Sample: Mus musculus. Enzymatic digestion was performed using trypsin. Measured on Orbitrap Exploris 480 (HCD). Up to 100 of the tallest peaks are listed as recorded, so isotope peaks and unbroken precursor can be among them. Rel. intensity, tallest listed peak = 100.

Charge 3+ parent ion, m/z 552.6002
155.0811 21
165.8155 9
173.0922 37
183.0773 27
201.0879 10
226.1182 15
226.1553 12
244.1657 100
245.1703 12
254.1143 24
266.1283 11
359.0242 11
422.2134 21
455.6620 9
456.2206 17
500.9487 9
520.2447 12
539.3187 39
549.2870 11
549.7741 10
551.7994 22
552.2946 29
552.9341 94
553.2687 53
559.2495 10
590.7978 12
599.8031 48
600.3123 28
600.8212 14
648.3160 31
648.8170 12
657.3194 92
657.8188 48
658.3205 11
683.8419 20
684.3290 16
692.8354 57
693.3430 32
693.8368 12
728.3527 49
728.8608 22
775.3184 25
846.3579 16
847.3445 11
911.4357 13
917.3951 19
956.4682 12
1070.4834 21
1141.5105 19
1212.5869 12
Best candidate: EAAADTSGREEPPTPK
Confidence: probable, 90%
Also possible: none found
Formula: C68H110N20O28
Theoretical neutral mass: 1654.7798 Da
Explained intensity: 57%
Bonds covered: 7 of 15
From protein: Formin-like protein 1 (Fmnl1, Q9JL26)
Residues: 1005-1020
Species: Mus musculus
Neutral mass: 1654.779 Da
Order taken from the database: E1-A2, S7-E11, P12-T14, P15-K16
Fragment assignments:
mz,ion
244.1657,y2
539.3187,y5
549.2870,y10(2+)
599.8031,y11(2+)
657.3194,y12(2+)
692.8354,y13(2+)
728.3527,y14(2+)
201.0879,b2
559.2495,b11(2+)
226.1553,y2-H2O
590.7978,y11-H2O(2+)
648.3160,y12-H2O(2+)
683.8419,y13-H2O(2+)
684.3290,y13-NH3(2+)
183.0773,b2-H2O
254.1143,b3-H2O
173.0922,a2
245.1703,y2+i
648.8170,y12-H2O(2+)+i
657.8188,y12(2+)+i
658.3205,y12(2+)+2i
693.3430,y13(2+)+i
728.8608,y14(2+)+i